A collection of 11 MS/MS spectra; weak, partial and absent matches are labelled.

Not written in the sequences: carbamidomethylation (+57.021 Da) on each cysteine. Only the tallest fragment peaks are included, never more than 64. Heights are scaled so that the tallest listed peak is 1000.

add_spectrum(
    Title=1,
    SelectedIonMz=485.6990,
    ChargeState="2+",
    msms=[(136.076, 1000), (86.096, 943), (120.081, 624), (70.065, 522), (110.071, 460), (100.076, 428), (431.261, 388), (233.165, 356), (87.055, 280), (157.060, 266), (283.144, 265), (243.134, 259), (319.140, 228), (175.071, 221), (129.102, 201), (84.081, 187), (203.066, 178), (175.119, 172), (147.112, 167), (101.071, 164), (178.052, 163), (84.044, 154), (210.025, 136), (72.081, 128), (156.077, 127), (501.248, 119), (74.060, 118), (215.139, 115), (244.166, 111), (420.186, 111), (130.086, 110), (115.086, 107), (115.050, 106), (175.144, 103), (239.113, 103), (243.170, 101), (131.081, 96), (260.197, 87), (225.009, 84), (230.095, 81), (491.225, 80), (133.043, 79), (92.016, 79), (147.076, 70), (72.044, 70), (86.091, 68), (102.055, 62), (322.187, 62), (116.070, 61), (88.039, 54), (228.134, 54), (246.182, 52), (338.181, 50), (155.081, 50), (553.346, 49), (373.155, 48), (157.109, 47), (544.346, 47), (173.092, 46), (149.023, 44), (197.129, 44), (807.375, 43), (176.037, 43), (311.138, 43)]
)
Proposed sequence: SDNYATHY [toss-up]
Labelled peaks: 136.076 [imm(Y)], 110.071 [imm(H)], 87.055 [imm(N)], 319.140 [y2], 175.071 [a2], 203.066 [b2], 74.060 [imm(T)], 420.186 [y3], 491.225 [y4], 88.039 [imm(D)]

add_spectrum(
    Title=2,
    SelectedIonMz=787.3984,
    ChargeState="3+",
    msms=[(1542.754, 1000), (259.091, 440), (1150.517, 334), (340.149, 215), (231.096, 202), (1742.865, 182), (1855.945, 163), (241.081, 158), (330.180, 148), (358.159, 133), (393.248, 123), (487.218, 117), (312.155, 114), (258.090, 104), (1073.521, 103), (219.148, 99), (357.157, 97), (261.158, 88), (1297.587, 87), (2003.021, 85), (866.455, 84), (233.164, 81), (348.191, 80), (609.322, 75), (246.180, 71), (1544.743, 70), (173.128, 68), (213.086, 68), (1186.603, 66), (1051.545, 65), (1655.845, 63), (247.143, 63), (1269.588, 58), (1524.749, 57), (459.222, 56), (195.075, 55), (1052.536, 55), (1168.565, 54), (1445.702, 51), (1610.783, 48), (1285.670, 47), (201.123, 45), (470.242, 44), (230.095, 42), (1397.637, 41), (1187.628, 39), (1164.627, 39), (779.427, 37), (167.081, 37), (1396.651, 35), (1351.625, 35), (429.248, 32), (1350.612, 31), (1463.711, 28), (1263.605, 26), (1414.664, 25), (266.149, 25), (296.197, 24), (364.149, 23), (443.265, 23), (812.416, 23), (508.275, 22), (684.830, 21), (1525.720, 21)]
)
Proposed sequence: unassigned

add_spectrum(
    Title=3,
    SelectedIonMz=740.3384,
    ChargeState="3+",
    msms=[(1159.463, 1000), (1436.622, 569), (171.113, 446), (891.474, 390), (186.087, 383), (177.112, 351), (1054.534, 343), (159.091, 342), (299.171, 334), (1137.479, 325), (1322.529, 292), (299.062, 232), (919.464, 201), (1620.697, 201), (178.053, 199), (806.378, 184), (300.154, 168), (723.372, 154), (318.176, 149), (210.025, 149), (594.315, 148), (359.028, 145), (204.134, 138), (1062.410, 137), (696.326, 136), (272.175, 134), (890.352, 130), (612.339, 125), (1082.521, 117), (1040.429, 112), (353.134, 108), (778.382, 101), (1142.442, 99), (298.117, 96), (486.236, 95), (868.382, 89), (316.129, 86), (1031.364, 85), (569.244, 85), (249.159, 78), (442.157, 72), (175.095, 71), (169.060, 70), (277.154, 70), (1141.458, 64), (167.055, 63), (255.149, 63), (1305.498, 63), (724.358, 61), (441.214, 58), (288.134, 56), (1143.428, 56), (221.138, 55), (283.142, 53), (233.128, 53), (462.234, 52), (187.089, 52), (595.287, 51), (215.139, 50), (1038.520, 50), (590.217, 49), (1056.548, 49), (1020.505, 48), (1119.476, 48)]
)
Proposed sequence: no reliable match

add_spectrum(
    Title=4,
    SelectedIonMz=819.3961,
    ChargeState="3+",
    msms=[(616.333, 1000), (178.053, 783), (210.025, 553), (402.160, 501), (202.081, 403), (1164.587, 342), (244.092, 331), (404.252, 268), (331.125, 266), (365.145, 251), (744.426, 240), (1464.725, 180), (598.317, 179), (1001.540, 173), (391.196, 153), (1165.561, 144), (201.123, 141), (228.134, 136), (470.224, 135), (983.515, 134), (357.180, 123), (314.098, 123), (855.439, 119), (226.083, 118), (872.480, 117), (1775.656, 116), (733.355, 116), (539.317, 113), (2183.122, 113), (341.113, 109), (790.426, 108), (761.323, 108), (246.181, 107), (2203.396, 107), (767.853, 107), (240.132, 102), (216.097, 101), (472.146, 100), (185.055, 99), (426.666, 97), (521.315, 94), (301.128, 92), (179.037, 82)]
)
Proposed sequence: ASQDISNYLNWYQ(+0.98)QKPDGTVK [very likely]
Monoisotopic mass: 2455.1656 Da
Labelled peaks: 616.333 [y6], 402.160 [b4], 1164.587 [y10], 404.252 [y4], 331.125 [int(SQD)], 365.145 [int(SNY)], 744.426 [y7], 1464.725 [y12], 598.317 [y6-H2O], 1001.540 [y9], 391.196 [int(NYL)], 470.224 [int(PDGTV)], 983.515 [y9-H2O], 357.180 [int(QDI)], 872.480 [y8], 246.181 [y2]

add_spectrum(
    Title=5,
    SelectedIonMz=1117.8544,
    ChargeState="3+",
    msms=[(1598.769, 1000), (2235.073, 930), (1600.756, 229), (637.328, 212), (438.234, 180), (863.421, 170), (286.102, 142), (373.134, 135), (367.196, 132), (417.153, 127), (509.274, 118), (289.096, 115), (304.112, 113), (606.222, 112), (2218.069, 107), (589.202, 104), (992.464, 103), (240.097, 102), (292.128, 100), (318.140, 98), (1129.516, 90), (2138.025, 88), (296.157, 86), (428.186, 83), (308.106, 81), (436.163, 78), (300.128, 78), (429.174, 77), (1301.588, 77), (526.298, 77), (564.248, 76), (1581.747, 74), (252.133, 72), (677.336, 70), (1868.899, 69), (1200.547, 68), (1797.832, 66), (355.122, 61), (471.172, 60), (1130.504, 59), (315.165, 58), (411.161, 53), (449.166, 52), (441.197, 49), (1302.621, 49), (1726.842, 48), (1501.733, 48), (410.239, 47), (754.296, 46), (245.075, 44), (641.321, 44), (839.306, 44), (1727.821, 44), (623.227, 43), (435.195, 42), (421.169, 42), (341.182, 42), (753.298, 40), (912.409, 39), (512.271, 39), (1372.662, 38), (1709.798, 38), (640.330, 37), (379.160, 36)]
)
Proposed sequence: SESYQEDIYPPTAAAQPSLTAHEWLSGMNR isolated at M+2 [near certain]
Monoisotopic mass: 3348.5357 Da
Labelled peaks: 1598.769 [y14], 2235.073 [y21], 438.234 [int(PPTAA)], 863.421 [y7], 286.102 [b3-H2O], 373.134 [int(QED)], 367.196 [int(PPTA)], 304.112 [b3], 2218.069 [y21-NH3], 992.464 [y8], 292.128 [int(YQ)], 1129.516 [y9], 2138.025 [y20], 296.157 [int(PPT)], 1301.588 [y11], 564.248 [y5], 1581.747 [y14-NH3], 677.336 [y6], 1868.899 [y17], 1200.547 [y10], 355.122 [int(QED-H2O)], 315.165 [int(TAAA)], 449.166 [b4-H2O], 1726.842 [y15], 1501.733 [y13], 245.075 [int(ED)], 839.306 [b7], 421.169 [int(YQE)], 341.182 [int(PTAA)], 1709.798 [y15-NH3], 379.160 [int(SYQ)]

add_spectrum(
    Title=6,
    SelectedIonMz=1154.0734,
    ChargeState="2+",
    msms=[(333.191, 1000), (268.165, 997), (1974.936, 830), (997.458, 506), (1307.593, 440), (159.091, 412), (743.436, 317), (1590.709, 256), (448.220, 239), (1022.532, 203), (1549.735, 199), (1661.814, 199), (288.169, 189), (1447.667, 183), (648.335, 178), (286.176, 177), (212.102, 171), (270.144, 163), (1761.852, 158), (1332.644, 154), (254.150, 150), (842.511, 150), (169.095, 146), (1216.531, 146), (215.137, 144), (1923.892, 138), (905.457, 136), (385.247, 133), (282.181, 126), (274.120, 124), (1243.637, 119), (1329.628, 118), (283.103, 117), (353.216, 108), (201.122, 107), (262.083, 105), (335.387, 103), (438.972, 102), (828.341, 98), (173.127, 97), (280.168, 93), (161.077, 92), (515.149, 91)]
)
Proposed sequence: ATLVCTITDFYPGVVTVDWK with a sodium ion in place of a proton (+21.982 Da); the site is not settled [toss-up]
Labelled peaks: 333.191 [y2], 268.165 [b3-H2O], 1974.936 [b18], 997.458 [b9], 1307.593 [b11], 159.091 [imm(W)], 448.220 [y3], 1661.814 [y14], 1447.667 [y12], 648.335 [y5], 286.176 [b3], 254.150 [int(PGV)], 215.137 [int(TL)], 385.247 [b4], 353.216 [int(PGVV)], 201.122 [int(VT)], 262.083 [int(CT)], 173.127 [int(VT-CO)]

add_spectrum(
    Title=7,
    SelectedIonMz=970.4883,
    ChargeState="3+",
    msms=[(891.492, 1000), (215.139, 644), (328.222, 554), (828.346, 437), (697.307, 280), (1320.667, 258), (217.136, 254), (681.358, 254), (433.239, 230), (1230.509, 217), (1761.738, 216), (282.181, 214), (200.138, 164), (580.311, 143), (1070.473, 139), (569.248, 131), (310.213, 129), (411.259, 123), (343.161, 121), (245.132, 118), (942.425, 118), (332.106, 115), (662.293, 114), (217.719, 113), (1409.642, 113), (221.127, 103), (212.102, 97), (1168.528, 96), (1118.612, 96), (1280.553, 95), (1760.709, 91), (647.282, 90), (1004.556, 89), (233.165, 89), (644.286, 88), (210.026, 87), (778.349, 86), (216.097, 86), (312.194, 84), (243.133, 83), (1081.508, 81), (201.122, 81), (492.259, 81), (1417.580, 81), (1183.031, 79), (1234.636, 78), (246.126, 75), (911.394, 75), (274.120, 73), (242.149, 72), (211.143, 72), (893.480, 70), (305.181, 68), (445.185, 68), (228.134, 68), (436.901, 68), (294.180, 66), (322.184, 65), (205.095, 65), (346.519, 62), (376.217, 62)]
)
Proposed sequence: TLLLTPVGTHLTNESVCEIMQSCFR isolated at M+3 [very likely]
Monoisotopic mass: 2905.4136 Da
Labelled peaks: 215.139 [b2], 328.222 [b3], 828.346 [y6], 697.307 [y5], 1230.509 [y9], 1070.473 [y8], 569.248 [y4], 310.213 [b3-H2O], 411.259 [int(LTPV)], 1760.709 [y14], 1183.031 [y20++], 322.184 [y2]

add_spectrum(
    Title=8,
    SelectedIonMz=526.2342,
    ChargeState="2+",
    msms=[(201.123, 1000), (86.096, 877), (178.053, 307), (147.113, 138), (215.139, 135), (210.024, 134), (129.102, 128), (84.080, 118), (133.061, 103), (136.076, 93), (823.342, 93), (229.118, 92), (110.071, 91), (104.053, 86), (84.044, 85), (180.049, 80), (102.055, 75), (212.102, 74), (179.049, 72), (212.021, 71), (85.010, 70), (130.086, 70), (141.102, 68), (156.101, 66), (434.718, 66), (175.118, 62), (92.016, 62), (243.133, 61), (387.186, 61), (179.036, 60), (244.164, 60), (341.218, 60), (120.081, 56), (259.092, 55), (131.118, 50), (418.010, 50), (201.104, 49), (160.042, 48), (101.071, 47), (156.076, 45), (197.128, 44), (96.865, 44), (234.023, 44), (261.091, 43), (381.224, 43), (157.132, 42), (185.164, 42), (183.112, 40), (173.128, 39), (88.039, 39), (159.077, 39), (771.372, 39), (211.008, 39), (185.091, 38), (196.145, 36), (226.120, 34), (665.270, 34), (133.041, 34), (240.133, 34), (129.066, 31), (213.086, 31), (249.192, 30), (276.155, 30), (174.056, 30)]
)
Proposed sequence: DISAMEEEK [long shot]
Labelled peaks: 201.123 [a2], 86.096 [imm(L/I)], 147.113 [y1], 129.102 [y1-H2O], 84.080 [imm(K-NH3)], 823.342 [y7], 229.118 [b2], 104.053 [imm(M)], 84.044 [imm(E-H2O)], 102.055 [imm(E)], 130.086 [y1-NH3], 387.186 [b4], 259.092 [int(EE)], 261.091 [int(ME)], 88.039 [a1], 159.077 [int(SA)], 276.155 [y2]

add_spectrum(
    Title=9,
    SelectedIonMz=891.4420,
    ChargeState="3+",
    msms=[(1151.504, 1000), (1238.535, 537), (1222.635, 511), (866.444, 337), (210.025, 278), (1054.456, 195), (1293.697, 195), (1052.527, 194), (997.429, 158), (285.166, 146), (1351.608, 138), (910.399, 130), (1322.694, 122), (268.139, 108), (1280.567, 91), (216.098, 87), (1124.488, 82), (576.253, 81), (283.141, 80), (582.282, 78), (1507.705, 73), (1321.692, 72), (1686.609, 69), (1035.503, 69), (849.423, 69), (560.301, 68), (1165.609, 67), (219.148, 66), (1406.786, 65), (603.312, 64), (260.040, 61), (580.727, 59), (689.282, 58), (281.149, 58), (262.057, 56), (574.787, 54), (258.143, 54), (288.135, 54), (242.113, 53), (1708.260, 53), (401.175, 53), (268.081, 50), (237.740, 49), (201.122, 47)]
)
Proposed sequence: QRPGQGLEWIGVINPGSGGTN(+0.98)YNEK [toss-up]; or QRPGQGLEWIGVINPGSGGTNYN(+0.98)EK [long shot]; or QRPGQGLEWIGVIN(+0.98)PGSGGTNYNEK [long shot]
These differ only in where the modification sits.
Labelled peaks for the leading candidate: 1238.535 [y12], 1222.635 [b11], 866.444 [b8], 1293.697 [a12], 1052.527 [b9], 285.166 [b2], 1351.608 [y13], 268.139 [b2-NH3], 216.098 [int(GGT)], 1124.488 [y11], 283.141 [int(PGQ)], 1507.705 [y15], 1321.692 [b12], 1035.503 [b9-NH3], 849.423 [b8-NH3], 1165.609 [b10], 603.312 [b11-NH3++], 574.787 [b10-NH3++], 258.143 [y2-H2O], 242.113 [int(PGS)]

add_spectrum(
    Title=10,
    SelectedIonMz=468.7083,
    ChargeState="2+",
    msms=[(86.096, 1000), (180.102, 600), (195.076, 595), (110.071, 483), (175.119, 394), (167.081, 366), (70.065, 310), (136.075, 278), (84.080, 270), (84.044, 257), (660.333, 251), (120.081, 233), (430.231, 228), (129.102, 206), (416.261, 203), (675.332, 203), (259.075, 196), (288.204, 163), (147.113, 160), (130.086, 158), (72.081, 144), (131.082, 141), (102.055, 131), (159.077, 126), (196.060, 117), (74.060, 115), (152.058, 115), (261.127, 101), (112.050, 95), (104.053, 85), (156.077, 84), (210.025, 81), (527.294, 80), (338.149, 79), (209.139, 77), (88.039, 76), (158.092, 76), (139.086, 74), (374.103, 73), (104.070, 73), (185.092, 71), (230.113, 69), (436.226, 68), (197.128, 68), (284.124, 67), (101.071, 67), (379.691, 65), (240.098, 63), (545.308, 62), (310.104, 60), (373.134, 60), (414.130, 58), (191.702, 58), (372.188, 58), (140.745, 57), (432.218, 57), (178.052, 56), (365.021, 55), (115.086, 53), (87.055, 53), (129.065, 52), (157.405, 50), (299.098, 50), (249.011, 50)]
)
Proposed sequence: EM(+15.99)DEQIR [near certain]
Monoisotopic mass: 935.4018 Da
Labelled peaks: 86.096 [imm(L/I)], 175.119 [y1], 84.044 [imm(E-H2O)], 660.333 [y5], 416.261 [y3], 259.075 [b2-H2O], 288.204 [y2], 102.055 [a1], 104.053 [imm(M)], 527.294 [y4-H2O], 88.039 [imm(D)], 158.092 [y1-NH3], 374.103 [b3-H2O], 101.071 [imm(Q)], 545.308 [y4], 373.134 [int(DEQ)]

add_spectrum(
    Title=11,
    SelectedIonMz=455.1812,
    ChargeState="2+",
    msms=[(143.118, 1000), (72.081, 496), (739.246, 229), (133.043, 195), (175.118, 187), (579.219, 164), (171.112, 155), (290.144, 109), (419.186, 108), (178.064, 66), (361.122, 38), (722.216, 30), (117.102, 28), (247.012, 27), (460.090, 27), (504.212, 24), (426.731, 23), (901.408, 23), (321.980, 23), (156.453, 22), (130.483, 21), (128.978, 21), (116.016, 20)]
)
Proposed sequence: AVCCEDR [near certain]
Monoisotopic mass: 908.3480 Da
Labelled peaks: 143.118 [a2], 72.081 [imm(V)], 739.246 [y5], 133.043 [imm(C(cam))], 175.118 [y1], 579.219 [y4], 171.112 [b2], 290.144 [y2], 419.186 [y3], 361.122 [y5-H2O++], 722.216 [y5-NH3]

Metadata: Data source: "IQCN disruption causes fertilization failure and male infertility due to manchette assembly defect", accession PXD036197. The sample analysed here came from Mus musculus. Digestion enzyme: trypsin. The mass spectrometer used for acquisition was Q Exactive HF. Peaks come from MaxQuant's processed lists, in which most multiply charged fragments are given as 1+.